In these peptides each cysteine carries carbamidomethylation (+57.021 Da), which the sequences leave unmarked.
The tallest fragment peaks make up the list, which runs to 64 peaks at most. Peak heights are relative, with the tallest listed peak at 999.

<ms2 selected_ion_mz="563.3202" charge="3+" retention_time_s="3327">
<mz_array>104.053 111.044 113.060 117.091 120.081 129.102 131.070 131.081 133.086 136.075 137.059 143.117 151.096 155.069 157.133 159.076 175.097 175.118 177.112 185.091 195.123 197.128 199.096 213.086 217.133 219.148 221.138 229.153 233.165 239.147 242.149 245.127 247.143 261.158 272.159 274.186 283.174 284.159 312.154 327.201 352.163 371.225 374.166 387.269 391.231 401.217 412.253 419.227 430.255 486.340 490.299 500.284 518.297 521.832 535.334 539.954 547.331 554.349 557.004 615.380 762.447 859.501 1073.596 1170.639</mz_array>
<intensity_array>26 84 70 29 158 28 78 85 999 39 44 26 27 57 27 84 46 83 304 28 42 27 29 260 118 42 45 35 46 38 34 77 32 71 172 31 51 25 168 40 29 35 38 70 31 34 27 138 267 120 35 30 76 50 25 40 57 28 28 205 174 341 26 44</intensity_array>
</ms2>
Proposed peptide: SALFVPDVPFEVLVR (very strong)
Modifications: none
Molecular formula: C81H126N18O21
Calculated mass: 1686.9345 Da
Error: +2.5 ppm
Intensity explained: 42%
Measured neutral mass: 1686.939 Da
Residues the ladder does not order: S1-A2, D7-V8
Ion assignments: 175.118 y1, 274.186 y2, 387.269 y3, 486.340 y4, 615.380 y5, 762.447 y6, 859.501 y7, 430.255 y7++, 1073.596 y9, 1170.639 y10, 159.076 b2, 272.159 b3, 419.227 b4, 518.297 b5, 401.217 b4-H2O, 500.284 b5-H2O, 131.081 a2, 391.231 a4, 490.299 a5, 312.154 internal-VPD, 120.081 imm. F

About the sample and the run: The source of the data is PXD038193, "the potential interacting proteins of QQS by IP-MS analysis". The sample analysed here came from Arabidopsis thaliana. Sample conditions: material: anthers; time: flower stage 12-15; genotype: QQS overexpression (35S:QQS-Flag); extract: anti-FLAG immunoprecipitation. Protein cleavage by trypsin. The measurements used LTQ as the mass spectrometer and HCD for fragmentation.